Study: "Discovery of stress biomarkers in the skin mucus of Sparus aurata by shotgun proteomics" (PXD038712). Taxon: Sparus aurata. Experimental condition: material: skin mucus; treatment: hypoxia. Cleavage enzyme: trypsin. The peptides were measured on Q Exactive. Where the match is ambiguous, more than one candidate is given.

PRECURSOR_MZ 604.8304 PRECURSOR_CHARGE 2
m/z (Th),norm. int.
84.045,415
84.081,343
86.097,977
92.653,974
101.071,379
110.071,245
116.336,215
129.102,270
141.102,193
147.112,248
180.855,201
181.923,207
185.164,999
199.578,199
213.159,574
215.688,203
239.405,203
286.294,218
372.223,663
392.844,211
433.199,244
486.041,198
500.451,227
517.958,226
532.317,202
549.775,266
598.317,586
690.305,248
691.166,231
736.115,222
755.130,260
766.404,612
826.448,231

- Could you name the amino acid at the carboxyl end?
  Lysine (K).

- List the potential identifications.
  VLETPAPEPQK (very strong, 99%)

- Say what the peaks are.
  147.112: y1 +K; 372.223: y3 +PQ; 598.317: y5 +PE; 766.404: y7 +PA; 213.159: b2 +VL; 129.102: y1-H2O; 185.164: a2; 84.045: immonium E-H2O; 84.081: immonium K-NH3; 86.097: immonium L/I; 101.071: immonium Q

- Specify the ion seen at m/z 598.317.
  The peak at m/z 598.317 comes from y5, that is, the last 5 residues (PEPQK), charge 1+.

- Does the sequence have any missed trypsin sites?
  It has none.

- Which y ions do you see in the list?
  y1, y3, y5 and y7.

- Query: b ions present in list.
  b2.